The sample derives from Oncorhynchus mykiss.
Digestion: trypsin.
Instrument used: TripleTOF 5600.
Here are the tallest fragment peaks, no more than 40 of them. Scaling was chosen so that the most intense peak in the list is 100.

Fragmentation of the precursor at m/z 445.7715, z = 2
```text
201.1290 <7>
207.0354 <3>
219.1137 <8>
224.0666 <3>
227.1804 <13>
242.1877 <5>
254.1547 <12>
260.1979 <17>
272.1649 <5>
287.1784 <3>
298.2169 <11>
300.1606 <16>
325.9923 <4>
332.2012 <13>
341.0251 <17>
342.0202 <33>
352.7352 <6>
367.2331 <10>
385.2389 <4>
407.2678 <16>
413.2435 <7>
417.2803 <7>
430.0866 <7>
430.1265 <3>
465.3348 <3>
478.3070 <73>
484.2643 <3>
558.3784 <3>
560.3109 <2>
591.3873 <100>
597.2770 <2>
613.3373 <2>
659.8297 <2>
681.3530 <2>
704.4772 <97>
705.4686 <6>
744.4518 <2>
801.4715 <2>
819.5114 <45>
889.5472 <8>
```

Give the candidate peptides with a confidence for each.
ADLLAFIK
Estimated probability: 99%
Competing matches: none

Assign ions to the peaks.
[(260.1979, "y2"), (407.2678, "y3"), (478.3070, "y4"), (591.3873, "y5"), (704.4772, "y6"), (352.7352, "y6++"), (819.5114, "y7"), (300.1606, "b3"), (413.2435, "b4"), (242.1877, "y2-H2O"), (801.4715, "y7-H2O"), (613.3373, "b6-H2O"), (272.1649, "a3"), (219.1137, "int AF"), (298.2169, "int LLA"), (332.2012, "int LAF")]

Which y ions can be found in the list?
y2, y3, y4, y5, y6 and y7.

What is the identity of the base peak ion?
The peak at m/z 591.3873 is y5: the last 5 residues (LAFIK), charge 1+.

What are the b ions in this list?
b3 and b4.

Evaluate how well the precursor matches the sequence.
The m/z should be 445.7709 in theory, so the error is +1.3 ppm.